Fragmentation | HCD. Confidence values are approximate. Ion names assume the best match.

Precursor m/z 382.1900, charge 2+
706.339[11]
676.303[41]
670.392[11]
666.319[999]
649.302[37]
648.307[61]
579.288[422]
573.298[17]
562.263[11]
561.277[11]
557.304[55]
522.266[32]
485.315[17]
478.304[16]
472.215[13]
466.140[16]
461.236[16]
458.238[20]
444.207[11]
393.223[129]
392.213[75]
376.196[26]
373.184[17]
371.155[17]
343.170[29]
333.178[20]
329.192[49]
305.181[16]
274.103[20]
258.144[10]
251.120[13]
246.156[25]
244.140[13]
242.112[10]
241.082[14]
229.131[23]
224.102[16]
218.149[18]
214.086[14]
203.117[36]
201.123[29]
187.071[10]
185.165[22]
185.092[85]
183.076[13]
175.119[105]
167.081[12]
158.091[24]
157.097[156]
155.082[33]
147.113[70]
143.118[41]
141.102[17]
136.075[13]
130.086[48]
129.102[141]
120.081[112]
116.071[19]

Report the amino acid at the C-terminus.
Residue: arginine (R).

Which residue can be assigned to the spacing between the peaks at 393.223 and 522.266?
The spacing comes out at 129.043. That corresponds to glutamate (E), residue mass 129.043.

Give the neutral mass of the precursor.
In daltons, 762.365, from (m/z − 1.00728) × 2.

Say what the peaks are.
175.119 = y1; 246.156 = y2; 393.223 = y3; 522.266 = y4; 579.288 = y5; 666.319 = y6; 185.092 = b2; 242.112 = b3; 371.155 = b4; 158.091 = y1-NH3; 229.131 = y2-NH3; 376.196 = y3-NH3; 561.277 = y5-H2O; 562.263 = y5-NH3; 648.307 = y6-H2O; 167.081 = b2-H2O; 224.102 = b3-H2O; 157.097 = a2; 373.184 = precursor-H2O 2+; 187.071 = GE internal; 274.103 = SGE internal; 120.081 = imm F

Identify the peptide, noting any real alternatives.
1. PSGEFAR - 0.99